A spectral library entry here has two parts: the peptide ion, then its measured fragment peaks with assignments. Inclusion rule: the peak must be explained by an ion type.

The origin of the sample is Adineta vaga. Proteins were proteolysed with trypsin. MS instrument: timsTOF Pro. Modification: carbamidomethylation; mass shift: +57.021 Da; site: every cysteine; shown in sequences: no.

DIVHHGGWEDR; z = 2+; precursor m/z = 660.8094
428.688 20 y7 2+
465.249 38 b4
497.220 62 y8 2+
546.759 24 y9 2+
602.306 9 b5
603.298 22 y10 2+
652.292 9 parent-NH3 2+
719.311 100 y6
856.369 86 y7
993.429 32 y8
Confidence: 0.99

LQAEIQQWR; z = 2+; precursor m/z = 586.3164
225.123 2 b2-NH3
242.150 7 b2
313.188 6 b3
329.144 2 internal-QAE
344.174 2 y2-NH3
361.197 7 y2
414.235 3 a4
424.219 2 b4-H2O
425.204 4 b4-NH3
442.229 6 b4
472.232 3 y3-NH3
489.256 13 y3
520.769 16 y8-H2O 2+
529.771 3 y8 2+
577.803 3 parent-NH3 2+
599.305 2 y4-H2O
600.290 8 y4-NH3
617.315 31 y4
713.372 4 y5-NH3
730.400 28 y5
841.426 3 y6-H2O
859.440 34 y6
912.463 2 y7-H2O
913.456 3 y7-NH3
930.479 100 y7
1041.508 12 y8-NH3
1058.536 6 y8
Confidence: 0.99